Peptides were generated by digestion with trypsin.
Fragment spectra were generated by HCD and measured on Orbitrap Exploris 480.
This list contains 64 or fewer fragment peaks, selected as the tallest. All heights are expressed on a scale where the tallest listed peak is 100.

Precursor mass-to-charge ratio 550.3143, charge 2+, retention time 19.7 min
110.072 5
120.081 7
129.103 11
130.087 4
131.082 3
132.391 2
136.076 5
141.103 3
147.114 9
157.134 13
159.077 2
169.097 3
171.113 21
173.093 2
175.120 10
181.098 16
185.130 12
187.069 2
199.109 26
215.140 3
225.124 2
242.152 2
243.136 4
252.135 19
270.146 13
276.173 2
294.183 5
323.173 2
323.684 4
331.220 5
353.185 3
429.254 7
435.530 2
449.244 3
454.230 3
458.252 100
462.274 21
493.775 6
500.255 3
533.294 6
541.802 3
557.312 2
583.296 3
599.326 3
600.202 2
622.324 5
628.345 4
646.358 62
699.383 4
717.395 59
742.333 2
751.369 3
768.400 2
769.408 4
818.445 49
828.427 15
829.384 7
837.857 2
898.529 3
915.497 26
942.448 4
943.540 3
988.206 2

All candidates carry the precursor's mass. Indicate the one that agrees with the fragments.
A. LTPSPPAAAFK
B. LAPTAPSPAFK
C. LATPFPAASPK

LAPTAPSPAFK, candidate B.

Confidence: very high
Annotated peaks: 147.114 y1 | 294.183 y2 | 462.274 y4 | 646.358 y6 | 323.684 y6++ | 717.395 y7 | 818.445 y8 | 915.497 y9 | 458.252 y9++ | 493.775 y10++ | 185.130 b2 | 129.103 y1-H2O | 130.087 y1-NH3 | 276.173 y2-H2O | 628.345 y6-H2O | 699.383 y7-H2O | 449.244 y9-H2O++ | 157.134 a2 | 541.802 precursor-NH3++ | 141.103 int(AP-CO) | 169.097 int(AP) | 171.113 int(PT-CO) | 173.093 int(TA) | 181.098 int(PT-H2O) | 199.109 int(PT) | 252.135 int(APT-H2O) | 270.146 int(APT) | 353.185 int(APSP) | 454.230 int(PTAPS) | 500.255 int(PSPAF) | 120.081 imm F